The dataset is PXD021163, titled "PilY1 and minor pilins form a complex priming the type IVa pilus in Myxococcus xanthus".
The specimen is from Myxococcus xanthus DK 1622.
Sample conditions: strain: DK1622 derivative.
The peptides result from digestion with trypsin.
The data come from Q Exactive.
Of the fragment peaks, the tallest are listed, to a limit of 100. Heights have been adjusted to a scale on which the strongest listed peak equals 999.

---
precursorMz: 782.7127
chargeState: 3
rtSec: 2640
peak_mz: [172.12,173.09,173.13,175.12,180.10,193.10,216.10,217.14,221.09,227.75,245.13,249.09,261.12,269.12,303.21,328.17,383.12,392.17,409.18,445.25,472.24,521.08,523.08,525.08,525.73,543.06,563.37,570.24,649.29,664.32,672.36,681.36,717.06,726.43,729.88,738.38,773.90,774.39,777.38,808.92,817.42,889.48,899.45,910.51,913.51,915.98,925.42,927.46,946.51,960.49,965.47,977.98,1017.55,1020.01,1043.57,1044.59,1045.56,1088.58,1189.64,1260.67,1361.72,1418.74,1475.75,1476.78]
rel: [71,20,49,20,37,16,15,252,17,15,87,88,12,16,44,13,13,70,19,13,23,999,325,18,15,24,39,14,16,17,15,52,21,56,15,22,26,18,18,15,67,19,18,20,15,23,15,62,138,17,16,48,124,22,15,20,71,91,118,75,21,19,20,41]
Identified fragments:
303.21: y2 +RK
563.37: y4 +FL
726.43: y5 +Y
445.25: y6++ +Y
946.51: y7 +G
1017.55: y8 +A
1088.58: y9 +A
1189.64: y10 +T
1260.67: y11 +A
1361.72: y12 +T
681.36: y12++
1418.74: y13 +G
1475.75: y14 +G
738.38: y14++
773.90: y15++ +A
817.42: y16++ +S
927.46: y18++ +GY
977.98: y19++ +T
245.13: b2 +ML
392.17: b3 +M(ox)
672.36: y12-H2O++
729.88: y14-NH3++
328.17: b3-CH4SO
217.14: a2
173.09: internal-TA
216.10: internal-SAG
221.09: internal-M(ox)T-CO
249.09: internal-M(ox)T
261.12: internal-LM(ox)
Peptide call: MLM(ox)TGYSAGGTATAAGYYFLRK (80%); M(ox)LMTGYSAGGTATAAGYYFLRK (20%)
Positional isomers that this scan does not fully resolve.
From protein: Pectinacetylesterase (MXAN_5485, Q1D145) | Protein positions: 195-216 | Organism: Myxococcus xanthus | Neutral mass: 2345.116 Da